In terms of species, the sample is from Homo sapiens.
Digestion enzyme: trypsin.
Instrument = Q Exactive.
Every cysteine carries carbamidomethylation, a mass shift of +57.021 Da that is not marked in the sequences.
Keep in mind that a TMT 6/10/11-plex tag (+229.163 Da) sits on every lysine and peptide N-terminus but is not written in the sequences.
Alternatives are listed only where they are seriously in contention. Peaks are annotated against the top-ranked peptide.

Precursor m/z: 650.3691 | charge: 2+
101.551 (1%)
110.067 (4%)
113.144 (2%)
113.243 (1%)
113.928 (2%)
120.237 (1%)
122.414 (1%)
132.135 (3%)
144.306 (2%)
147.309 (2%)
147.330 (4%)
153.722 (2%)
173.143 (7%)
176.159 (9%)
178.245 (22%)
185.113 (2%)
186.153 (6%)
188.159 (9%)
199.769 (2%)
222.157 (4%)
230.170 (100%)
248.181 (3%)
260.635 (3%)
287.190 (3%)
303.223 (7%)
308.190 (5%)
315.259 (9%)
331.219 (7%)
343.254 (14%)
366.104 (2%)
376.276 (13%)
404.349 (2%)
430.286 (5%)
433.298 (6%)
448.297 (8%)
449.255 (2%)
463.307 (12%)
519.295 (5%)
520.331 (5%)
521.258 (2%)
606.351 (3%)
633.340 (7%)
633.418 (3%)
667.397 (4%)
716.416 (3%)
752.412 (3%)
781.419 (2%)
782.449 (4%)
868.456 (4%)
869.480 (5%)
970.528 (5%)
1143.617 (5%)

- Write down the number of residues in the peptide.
  8 residues long.

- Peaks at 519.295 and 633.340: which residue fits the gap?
  Measured gap 114.045 versus residue mass 114.043: a match to asparagine (N).

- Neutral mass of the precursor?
  1298.724 Da [(m/z − 1.00728) × 2].

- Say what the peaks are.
  376.276 [y1 +K]; 433.298 [y2 +G]; 520.331 [y3 +S]; 667.397 [y4 +F]; 331.219 [b1 +T]; 519.295 [b3 +TS]; 633.340 [b4 +N]; 303.223 [a1]; 230.170 [tag ion]

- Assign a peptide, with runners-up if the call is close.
  TTSNFSGK - 99%

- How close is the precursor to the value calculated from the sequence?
  The theoretical value, m/z 650.3691, yields a relative error of 0.0 ppm.

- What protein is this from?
  Ribosome quality control complex subunit NEMF (NEMF, O60524), residues 238 to 245.